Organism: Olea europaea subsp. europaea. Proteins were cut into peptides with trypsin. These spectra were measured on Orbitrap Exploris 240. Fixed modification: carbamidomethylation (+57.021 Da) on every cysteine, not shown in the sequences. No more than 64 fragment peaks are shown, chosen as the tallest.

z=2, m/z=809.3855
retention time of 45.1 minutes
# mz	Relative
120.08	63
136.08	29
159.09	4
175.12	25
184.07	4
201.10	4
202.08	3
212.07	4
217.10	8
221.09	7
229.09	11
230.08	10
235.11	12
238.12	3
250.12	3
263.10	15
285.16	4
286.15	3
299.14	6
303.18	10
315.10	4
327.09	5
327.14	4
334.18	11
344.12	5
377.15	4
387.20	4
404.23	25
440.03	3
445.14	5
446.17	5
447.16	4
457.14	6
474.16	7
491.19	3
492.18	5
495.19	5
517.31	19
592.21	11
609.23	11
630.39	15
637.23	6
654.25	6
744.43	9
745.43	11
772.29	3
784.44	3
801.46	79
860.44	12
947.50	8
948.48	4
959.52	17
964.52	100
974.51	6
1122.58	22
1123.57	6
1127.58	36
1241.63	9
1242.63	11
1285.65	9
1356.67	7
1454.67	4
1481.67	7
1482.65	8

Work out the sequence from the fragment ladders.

Converting the precursor at m/z 809.3855 (2+) to neutral mass gives 1616.756 Da.

y ions read from the C-terminal end; the starting point is water plus a proton (19.018):
y1 175.12: +156.10 = R
y2 303.18: +128.06 = Q
y3 404.23: +101.05 = T
y4 517.31: +113.08 = L/I
y5 630.39: +113.08 = L/I
y6 744.43: +114.04 = N
y7 801.46: +57.03 = G
y8 964.52: +163.06 = Y
y9 1127.58: +163.06 = Y
y10 1241.63: +114.05 = N
Mass difference, last y ion to MH+: 376.13 = a gap, left open

For the b series, read from the N-terminus and start from a proton (1.007):
b2 263.10: +262.09 = a gap that fits D + F, or M + M (order open)
b3 377.15: +114.05 = N
b4 491.19: +114.04 = N
b5 654.25: +163.06 = Y

From these steps alone: [262.09]NNYYGNLLTQR. I and L are not distinguished.

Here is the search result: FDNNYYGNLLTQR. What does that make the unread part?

262.09 Da is FD, whose residues add up to 262.095.
Calculated mass 1616.758 Da; observed 1616.756 Da.

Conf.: confident, 99%
Fragment annotation:
  120.08 immonium F
  136.08 immonium Y
  175.12 y1
  201.10 int. NN-28
  202.08 int. DN-28
  221.09 int. YG
  229.09 int. NN
  230.08 int. DN
  235.11 a2
  263.10 b2
  285.16 int. GNL
  286.15 y2-17
  299.14 int. YY-28
  303.18 y2
  327.14 int. YY
  344.12 int. DNN
  377.15 b3
  387.20 y3-17
  404.23 y3
  474.16 b4-17
  491.19 b4
  517.31 y4
  630.39 y5
  637.23 b5-17
  654.25 b5
  744.43 y6
  784.44 y7-17
  801.46 y7
  947.50 y8-17
  964.52 y8
  1127.58 y9
  1241.63 y10
  1242.63 y10 isotope